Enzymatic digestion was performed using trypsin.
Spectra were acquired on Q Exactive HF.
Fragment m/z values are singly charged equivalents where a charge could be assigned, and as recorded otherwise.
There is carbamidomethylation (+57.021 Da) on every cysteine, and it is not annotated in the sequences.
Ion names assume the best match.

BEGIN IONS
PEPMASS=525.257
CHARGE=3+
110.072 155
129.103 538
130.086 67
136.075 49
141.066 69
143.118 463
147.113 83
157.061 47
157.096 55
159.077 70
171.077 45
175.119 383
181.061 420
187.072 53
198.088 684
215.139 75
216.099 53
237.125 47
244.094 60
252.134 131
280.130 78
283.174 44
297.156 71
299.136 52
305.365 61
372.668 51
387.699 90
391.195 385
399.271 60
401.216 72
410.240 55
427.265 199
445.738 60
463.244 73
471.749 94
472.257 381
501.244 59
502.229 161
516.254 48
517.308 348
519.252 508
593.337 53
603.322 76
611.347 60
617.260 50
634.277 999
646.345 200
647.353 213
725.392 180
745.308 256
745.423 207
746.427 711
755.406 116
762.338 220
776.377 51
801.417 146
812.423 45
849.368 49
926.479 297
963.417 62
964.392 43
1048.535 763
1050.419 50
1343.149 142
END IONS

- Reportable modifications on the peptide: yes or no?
  None.

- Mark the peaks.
  175.119 y1, 299.136 internal PSGG, 372.668 y6-H2O++, 391.195 y3, 399.271 a4, 410.240 b4-NH3, 427.265 b4, 501.244 y4-H2O, 502.229 y4-NH3, 519.252 y4, 593.337 b6-H2O, 611.347 b6, 617.260 y5-NH3, 634.277 y5, 725.392 b8, 745.308 y6-NH3, 762.338 y6, 812.423 b9, 849.368 y7, 963.417 y9

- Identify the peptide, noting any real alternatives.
  KINAPSGGSQDQSER
Match confidence: 0.99

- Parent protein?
  Coronin (VDGE_06551, A0A2J8EWV4), residues 588 to 602 (not unique: other genes encoding it, 1).

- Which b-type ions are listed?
  b4, b6, b8 and b9.

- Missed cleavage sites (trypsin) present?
  Yes, 1; the enzyme did not cut after K1.

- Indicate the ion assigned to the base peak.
  The peak at m/z 634.277 comes from y5, that is, the last 5 residues (DQSER), charge 1+.